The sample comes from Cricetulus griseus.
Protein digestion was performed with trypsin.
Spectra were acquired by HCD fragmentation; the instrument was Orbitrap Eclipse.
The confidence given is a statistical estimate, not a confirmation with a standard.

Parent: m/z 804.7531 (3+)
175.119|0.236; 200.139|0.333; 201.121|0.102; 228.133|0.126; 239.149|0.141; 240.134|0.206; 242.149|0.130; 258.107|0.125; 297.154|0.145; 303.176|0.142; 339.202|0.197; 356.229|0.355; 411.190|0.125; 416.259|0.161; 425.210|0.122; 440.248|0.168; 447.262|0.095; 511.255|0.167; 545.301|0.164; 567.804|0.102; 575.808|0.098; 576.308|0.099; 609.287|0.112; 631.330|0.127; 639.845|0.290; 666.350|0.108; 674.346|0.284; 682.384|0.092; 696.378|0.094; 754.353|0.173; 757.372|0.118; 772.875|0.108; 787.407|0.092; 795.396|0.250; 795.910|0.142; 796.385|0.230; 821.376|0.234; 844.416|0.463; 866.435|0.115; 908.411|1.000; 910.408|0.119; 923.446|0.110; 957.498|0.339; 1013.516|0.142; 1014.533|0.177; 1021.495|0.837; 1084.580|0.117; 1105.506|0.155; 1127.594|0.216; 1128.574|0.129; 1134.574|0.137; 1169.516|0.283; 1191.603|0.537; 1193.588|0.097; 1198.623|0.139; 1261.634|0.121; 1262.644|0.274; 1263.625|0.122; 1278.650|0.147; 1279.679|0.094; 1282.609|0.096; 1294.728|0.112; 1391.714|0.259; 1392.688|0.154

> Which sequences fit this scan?
QKVPAQQLQEAGILSM[Oxidation]EELQR
Assignment confidence: 0.99

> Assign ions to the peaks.
y1 = 175.119 | int LS = 201.121 | b2-18 = 239.149 | b2-17 = 240.134 | int QL = 242.149 | int QE = 258.107 | int PAQ = 297.154 | y2 = 303.176 | b3-17 = 339.202 | b3 = 356.229 | y6^2 = 411.190 | y3 = 416.259 | int PAQQ = 425.210 | b8^2 = 447.262 | y8^2 = 511.255 | y4 = 545.301 | y9^2 = 567.804 | b10^2 = 575.808 | b10^2+i = 576.308 | b12-17^2 = 631.330 | b12^2 = 639.845 | int PAQQLQ = 666.350 | y5 = 674.346 | b13^2 = 696.378 | y6 = 821.376 | y7-64 = 844.416 | y7 = 908.411 | y8-64 = 957.498 | y8 = 1021.495 | y10-64 = 1127.594 | y9 = 1134.574 | y10 = 1191.603 | b12-17 = 1261.634 | y11 = 1262.644